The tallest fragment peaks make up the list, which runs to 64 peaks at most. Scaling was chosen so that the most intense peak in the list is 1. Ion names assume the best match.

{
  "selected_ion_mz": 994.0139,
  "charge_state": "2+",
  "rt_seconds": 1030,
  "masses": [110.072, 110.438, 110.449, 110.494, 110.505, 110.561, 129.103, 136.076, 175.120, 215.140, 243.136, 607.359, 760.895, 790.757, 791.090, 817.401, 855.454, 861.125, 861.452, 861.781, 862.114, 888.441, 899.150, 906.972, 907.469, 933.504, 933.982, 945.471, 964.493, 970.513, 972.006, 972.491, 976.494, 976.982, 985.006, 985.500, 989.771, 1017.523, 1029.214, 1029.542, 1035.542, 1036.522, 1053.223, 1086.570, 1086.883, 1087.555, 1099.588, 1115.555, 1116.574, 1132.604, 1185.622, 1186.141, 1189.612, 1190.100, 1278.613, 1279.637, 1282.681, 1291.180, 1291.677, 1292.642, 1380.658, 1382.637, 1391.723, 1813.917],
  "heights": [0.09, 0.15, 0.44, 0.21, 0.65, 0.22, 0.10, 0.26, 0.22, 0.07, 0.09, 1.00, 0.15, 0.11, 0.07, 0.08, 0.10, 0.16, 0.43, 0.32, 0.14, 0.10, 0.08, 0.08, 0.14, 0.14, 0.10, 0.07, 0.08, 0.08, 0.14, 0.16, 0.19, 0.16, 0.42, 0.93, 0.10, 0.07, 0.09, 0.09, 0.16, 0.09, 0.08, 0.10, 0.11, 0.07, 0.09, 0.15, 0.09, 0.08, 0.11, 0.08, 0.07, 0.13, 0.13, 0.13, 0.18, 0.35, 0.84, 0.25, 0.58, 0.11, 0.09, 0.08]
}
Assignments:
- immonium H, 110.072
- immonium Y, 136.076
- y1, 175.120
- y5, 607.359
- y13++, 760.895
- y8, 907.469
- precursor-H2O++, 985.006
- precursor-NH3++, 985.500
- y9-H2O, 1017.523
- b12, 1380.658
Top hit: HTVESLREQGQDVGYIR
Reliability: good, 90%
Chemical formula: C84H135N27O29 | Precursor error: +10.7 ppm | Share of listed intensity explained: 31% | Cleavages seen: 4 of 16 | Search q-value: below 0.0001 | Protein: 2-oxoglutarate synthase subunit KorA (korA, Q6M1B3) | Protein positions: 285-301 | Observed mass: 1986.013 Da

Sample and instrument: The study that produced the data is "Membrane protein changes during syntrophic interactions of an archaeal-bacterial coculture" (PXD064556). The study's record names Nitratidesulfovibrio vulgaris str. Hildenborough and Methanococcus maripaludis S2. Experimental condition: material: whole cells; medium: CCMA medium, anaerobic, 37 °C; time: stationary phase. Proteins were cut into peptides with trypsin. Spectra were acquired by HCD fragmentation; the instrument was Orbitrap Exploris 480.